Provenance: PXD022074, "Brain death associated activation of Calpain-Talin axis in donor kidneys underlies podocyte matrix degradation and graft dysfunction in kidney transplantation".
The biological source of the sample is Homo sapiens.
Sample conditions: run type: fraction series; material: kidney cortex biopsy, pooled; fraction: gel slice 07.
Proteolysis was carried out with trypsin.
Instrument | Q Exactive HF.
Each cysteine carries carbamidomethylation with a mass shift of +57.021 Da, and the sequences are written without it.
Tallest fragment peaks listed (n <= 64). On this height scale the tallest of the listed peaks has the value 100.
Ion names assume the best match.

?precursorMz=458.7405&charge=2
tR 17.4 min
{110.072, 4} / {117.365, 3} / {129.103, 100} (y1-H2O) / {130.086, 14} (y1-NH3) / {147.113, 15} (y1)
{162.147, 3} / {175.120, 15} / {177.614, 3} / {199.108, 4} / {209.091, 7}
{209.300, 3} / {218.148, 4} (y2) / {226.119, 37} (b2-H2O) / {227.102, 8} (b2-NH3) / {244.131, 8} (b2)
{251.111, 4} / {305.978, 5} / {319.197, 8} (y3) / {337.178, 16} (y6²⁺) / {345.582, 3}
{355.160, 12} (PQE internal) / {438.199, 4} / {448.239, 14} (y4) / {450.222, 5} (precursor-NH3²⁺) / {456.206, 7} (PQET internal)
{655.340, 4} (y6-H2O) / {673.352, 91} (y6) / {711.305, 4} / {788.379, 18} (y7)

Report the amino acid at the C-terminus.
Lysine, K.

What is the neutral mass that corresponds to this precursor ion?
First m/z − 1.00728, then × 2: 915.466 Da.

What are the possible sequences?
KDPQETAK, firm